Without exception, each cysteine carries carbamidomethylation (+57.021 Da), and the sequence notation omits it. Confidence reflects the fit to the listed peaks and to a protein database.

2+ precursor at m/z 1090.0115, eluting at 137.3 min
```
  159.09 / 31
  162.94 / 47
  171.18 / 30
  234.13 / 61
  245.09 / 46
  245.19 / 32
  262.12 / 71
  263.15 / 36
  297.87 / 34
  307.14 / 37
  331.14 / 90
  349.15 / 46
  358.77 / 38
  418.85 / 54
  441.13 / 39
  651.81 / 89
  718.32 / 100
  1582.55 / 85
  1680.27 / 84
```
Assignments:
307.14  y2
718.32  y6
262.12  b2
349.15  b3
245.09  b2-NH3
331.14  b3-H2O
234.13  a2
Candidate: NFSVFYYEILNAPDQACK (weak)
Neutral mass: 2178.008 Da

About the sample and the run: Sample details: organism: Carassius carassius. Enzyme used for proteolysis: trypsin. Instrument for these spectra: Q Exactive.